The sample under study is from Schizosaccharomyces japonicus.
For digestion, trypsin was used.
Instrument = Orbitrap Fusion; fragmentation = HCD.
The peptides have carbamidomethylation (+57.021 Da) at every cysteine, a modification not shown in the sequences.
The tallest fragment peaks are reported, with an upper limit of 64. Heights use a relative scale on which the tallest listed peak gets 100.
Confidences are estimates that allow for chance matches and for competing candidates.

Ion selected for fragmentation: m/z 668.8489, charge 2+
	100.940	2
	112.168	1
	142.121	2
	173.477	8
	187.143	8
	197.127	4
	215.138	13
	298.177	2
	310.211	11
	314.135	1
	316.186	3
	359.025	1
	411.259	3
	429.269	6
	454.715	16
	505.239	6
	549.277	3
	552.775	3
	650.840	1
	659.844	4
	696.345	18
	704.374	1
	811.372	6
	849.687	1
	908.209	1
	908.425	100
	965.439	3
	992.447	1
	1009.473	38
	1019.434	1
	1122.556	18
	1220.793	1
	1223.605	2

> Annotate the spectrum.
y5 (549.277), y6 +F (696.345), y7 +D (811.372), y8 +P (908.425), y8^2 (454.715), y9 +T (1009.473), y9^2 (505.239), y10 +I (1122.556), y11 +T (1223.605), b2 +LT (215.138), b4 +IT (429.269), y9-17 (992.447), y10-18^2 (552.775), b2-18 (197.127), b3-18 (310.211), b4-18 (411.259), a2 (187.143), parent-18^2 (659.844), internal TIT-18 (298.177), internal TPD (314.135), internal TIT (316.186)

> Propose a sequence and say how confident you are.
1. LTITPDFGYGPR (secure)

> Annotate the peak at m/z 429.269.
That peak, m/z 429.269, is b4: the first 4 residues (LTIT), charge 1+.

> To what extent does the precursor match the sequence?
The computed m/z is 668.8484; the error is therefore +0.7 ppm.

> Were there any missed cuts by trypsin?
No missed sites.